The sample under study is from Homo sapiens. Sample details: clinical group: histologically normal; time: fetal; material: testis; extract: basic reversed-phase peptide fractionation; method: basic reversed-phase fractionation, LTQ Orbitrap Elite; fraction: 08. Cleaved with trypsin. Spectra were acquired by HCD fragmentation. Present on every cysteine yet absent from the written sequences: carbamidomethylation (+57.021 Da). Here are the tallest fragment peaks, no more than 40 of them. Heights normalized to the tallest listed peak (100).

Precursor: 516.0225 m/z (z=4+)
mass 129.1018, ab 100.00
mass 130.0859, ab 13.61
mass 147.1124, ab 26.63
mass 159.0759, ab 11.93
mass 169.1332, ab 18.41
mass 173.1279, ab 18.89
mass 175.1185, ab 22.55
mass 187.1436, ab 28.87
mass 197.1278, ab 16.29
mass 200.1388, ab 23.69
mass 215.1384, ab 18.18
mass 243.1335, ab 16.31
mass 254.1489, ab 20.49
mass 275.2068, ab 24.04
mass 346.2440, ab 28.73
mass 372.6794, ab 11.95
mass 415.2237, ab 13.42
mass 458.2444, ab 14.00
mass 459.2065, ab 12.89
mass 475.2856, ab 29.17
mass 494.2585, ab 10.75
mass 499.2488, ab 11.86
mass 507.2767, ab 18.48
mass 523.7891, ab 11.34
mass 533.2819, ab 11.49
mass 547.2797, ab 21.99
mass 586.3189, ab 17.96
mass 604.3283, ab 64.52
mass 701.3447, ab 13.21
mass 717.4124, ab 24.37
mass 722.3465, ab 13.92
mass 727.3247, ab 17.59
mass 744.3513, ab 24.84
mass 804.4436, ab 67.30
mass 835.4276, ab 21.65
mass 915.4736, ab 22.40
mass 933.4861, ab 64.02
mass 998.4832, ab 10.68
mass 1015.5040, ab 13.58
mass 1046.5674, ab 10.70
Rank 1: (+43.01)-KKVDDDLGTIESLEEAKK [0.99]
PTMs: carbamylation on the N-terminus
Explained intensity: 78%
Backbone bonds with an ion: 11 of 17
From protein: Myosin-10 (MYH10, P35580)
Protein's organism: Homo sapiens
Measured neutral mass: 2060.061 Da
Fragment assignments: 129.10 = y1-H2O; 804.44 = y7; 604.33 = y5; 933.49 = y8; 475.29 = y4; 187.14 = int TI-CO; 346.24 = y3; 147.11 = y1; 744.35 = b6; 717.41 = y6; 275.21 = y2; 200.14 = b3++; 915.47 = y8-H2O; 215.14 = int TI; 586.32 = y5-H2O; 727.32 = b6-NH3; 243.13 = int IE; 197.13 = int TI-H2O; 458.24 = y8-H2O++; 130.09 = y1-NH3; 1015.50 = b9; 459.21 = int ESLE; 372.68 = b6++; 159.08 = int GT; 499.25 = b9-H2O++; 523.79 = y9++; 1046.57 = y9; 998.48 = b9-NH3